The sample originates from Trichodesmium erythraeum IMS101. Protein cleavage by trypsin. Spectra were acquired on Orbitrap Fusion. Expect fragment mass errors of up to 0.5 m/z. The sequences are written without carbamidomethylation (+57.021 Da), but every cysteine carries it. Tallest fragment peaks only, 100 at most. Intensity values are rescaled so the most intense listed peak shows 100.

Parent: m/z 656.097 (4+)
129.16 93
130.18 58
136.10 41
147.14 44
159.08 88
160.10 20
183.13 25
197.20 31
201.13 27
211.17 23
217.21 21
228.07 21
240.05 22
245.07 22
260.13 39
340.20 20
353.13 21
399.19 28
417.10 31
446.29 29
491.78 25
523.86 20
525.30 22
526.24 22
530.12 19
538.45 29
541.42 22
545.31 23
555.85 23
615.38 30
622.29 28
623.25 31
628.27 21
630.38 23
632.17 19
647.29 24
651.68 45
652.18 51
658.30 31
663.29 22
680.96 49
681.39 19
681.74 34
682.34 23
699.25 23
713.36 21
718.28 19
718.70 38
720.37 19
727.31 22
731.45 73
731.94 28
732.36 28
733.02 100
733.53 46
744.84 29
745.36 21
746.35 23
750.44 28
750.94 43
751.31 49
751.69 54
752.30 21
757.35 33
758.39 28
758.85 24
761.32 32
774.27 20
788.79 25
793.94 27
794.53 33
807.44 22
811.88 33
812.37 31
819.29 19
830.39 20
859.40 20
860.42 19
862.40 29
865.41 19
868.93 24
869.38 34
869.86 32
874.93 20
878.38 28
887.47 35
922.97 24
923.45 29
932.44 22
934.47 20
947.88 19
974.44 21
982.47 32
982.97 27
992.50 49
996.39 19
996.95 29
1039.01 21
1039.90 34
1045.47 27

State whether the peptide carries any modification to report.
No, none.

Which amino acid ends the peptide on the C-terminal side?
Lysine, symbol K.

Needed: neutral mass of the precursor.
The value is 2620.359 Da, the product of (m/z − 1.00728) and 4.

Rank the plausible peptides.
KITESVVKDEYSHLNFGEVWLK
Conf.: firm, 99%

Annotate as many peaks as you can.
imm Y (136.10), y1 (147.14), imm W (159.08), y2 (260.13), y3 (446.29), y4 (545.31), a6 (630.38), b11 2+ (647.29), parent-H2O 4+ (651.68), b6 (658.30), y6-H2O (713.36), y6 (731.45), b7 (757.35), b13 2+ (758.85), y13 2+ (811.88), y14 2+ (869.38), y7 (878.38), b17 2+ or y8-H2O (974.44), y16 2+ (982.47), y8 (992.50), b18 2+ (1039.01)

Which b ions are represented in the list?
b6, b7, b11, b13 and b18.